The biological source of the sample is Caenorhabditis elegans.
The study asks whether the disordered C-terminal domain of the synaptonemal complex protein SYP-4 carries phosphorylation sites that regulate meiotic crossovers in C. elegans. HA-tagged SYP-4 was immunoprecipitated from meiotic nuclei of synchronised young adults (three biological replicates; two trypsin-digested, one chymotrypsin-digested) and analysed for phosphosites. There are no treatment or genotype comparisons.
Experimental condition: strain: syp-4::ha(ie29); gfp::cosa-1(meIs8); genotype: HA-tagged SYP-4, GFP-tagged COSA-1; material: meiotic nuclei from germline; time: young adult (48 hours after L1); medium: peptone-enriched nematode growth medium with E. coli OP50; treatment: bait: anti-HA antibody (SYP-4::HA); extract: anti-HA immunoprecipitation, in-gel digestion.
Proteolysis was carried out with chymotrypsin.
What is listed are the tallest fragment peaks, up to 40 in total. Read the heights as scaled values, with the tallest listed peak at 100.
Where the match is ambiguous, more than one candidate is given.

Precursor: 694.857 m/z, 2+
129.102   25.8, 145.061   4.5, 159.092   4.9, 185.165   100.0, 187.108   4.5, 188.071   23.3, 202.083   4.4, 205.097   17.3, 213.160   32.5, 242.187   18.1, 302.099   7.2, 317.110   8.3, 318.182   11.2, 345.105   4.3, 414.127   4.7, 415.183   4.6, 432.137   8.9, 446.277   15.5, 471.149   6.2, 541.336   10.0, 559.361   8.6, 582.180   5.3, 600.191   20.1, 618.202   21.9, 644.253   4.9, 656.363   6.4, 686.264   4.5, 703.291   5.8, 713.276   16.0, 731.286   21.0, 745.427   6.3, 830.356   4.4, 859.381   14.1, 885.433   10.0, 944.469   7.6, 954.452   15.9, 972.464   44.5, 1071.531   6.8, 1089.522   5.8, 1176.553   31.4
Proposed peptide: IVSGGDDGELKIW (near certain, 99%)
PTMs: none
Calculated mass: 1387.6983 Da
Bond coverage: 7 of 12
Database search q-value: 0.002
Protein: Glutamate-rich WD repeat-containing protein 1 (grwd-1, Q9N393)
Species: Caenorhabditis elegans
Precursor neutral mass: 1387.699 Da
Order not shown by the fragments: I1-V2, G4-D7, G8-E9
Annotated peaks:
145.061	internal SG
159.092	immonium W
185.165	a_2
187.108	internal VS
202.083	internal SGG
205.097	y_1
213.160	b_2
242.187	internal LK
302.099	internal DGE
317.110	internal SGGD
318.182	y_2
345.105	internal GGDD
415.183	internal DGEL
446.277	y_3
559.361	y_4
745.427	y_6
830.356	b_9
1071.531	b_11
1089.522	y_10
1176.553	y_11